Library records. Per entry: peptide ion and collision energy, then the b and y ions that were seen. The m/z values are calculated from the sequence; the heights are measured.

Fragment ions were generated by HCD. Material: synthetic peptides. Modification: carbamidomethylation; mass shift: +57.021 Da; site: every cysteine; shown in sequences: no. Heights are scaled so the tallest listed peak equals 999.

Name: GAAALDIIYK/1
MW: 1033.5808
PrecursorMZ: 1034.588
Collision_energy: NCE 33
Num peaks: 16
129.066 20 b2
147.113 80 y1
200.103 170 b3
271.140 380 b4
310.176 310 y2
384.224 310 b5
423.260 280 y3
499.251 999 b6
536.344 250 y4
612.335 819 b7
651.371 160 y5
725.419 150 b8
764.455 70 y6
835.492 40 y7
888.483 30 b9
906.529 30 y8

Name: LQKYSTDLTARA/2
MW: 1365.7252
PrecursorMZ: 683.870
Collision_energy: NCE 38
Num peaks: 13
242.150 380 b2
246.156 40 y2
317.193 70 y3
370.245 20 b3
418.241 110 y4
531.325 559 y5
533.308 150 b4
563.299 140 y10++
646.352 150 y6
747.400 210 y7
834.432 869 y8
997.495 999 y9
1125.590 500 y10

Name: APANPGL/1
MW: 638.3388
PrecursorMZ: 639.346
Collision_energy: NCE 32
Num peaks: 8
132.102 270 y1
169.097 90 b2
240.134 50 b3
286.176 629 y3
354.177 999 b4
400.219 150 y4
508.251 100 b6
568.309 130 y6

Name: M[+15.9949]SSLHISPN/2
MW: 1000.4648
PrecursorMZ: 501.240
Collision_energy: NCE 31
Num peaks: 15
133.061 70 y1
230.114 999 y2
235.075 80 b2
286.628 10 b5++
317.146 170 y3
322.107 20 b3
343.171 10 b6++
386.687 40 b7++
435.191 40 b4
567.289 30 y5
572.250 170 b5
685.334 100 b6
767.405 50 y7
772.366 230 b7
854.437 40 y8

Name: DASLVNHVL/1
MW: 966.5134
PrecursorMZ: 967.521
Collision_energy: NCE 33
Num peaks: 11
187.071 80 b2
231.170 40 y2
274.103 450 b3
368.229 450 y3
387.187 430 b4
482.272 240 y4
486.256 300 b5
581.341 70 y5
600.299 160 b6
737.358 999 b7
836.426 300 b8

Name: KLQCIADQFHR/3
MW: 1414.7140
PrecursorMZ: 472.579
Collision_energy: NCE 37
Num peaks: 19
156.593 70 y2++
175.119 999 y1
230.127 60 y3++
242.186 120 b2
312.178 500 y2
351.670 30 y5++
370.245 230 b3
387.188 30 y6++
459.246 599 y3
530.276 490 b4
587.305 689 y4
643.360 140 b5
702.332 589 y5
714.397 40 b6
773.369 579 y6
829.424 60 b7
886.453 110 y7
957.482 20 b8
1046.484 90 y8

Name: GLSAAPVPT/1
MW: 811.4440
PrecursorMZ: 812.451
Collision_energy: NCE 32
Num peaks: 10
171.113 20 b2
217.118 999 y2
258.145 30 b3
316.187 30 y3
329.182 50 b4
400.219 110 b5
413.239 100 y4
484.277 40 y5
497.272 40 b6
596.340 100 b7

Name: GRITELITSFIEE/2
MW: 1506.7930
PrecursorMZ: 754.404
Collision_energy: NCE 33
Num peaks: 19
148.060 205 y1
214.130 27 b2
277.103 315 y2
327.214 14 b3
335.698 55 b6++
390.187 150 y3
392.240 274 b7++
428.262 27 b4
442.764 123 b8++
486.280 27 b9++
557.304 150 b5
559.814 27 b10++
670.388 424 b6
783.472 479 b7
884.520 192 b8
971.552 370 b9
1118.620 999 b10
1231.704 424 b11
1360.747 82 b12